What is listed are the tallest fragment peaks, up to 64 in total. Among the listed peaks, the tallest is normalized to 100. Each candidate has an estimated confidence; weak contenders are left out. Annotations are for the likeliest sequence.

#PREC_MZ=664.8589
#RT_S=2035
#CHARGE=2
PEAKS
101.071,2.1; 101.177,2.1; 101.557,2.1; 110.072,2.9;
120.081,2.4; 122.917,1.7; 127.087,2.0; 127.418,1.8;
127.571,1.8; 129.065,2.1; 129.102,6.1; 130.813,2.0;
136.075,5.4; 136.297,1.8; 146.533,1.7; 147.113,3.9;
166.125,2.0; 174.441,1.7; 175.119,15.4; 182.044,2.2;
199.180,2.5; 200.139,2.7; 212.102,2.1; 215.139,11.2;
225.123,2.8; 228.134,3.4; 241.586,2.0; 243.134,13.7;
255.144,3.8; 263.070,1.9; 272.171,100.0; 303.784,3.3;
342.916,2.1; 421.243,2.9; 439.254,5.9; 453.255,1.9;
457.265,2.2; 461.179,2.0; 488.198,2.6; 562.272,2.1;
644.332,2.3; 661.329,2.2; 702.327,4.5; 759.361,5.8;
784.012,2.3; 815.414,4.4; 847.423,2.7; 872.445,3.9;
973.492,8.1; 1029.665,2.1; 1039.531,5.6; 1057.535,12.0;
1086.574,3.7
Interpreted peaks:
175.119 → y1 +R
272.171 → y2 +P
644.332 → y5 +EKD
759.361 → y6 +D
872.445 → y7 +L
973.492 → y8 +T
1086.574 → y9 +L
243.134 → b2 +EL
457.265 → b4 +LT
1057.535 → b9
255.144 → y2-NH3
225.123 → b2-H2O
439.254 → b4-H2O
1039.531 → b9-H2O
215.139 → a2
488.198 → int(DEKD)
Proposed peptide: ELLTLDEKDPR
Reliability: almost certain
Close rivals: -
Modifications: none; Formula: C57H97N15O21; Backbone bonds with an ion: 7 of 10; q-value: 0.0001; Organism: Homo sapiens; Order not shown by the fragments: E1-L2, E7-D9

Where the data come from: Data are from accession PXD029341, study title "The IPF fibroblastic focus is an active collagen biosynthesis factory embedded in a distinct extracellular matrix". Sample from Homo sapiens. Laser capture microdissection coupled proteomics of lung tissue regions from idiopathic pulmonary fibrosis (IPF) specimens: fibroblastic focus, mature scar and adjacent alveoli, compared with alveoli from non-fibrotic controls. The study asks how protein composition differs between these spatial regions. Sample details: material: lung tissue, laser capture microdissected; clinical group: idiopathic pulmonary fibrosis. Proteolysis was carried out with trypsin. Run on Q Exactive HF, fragmented with HCD.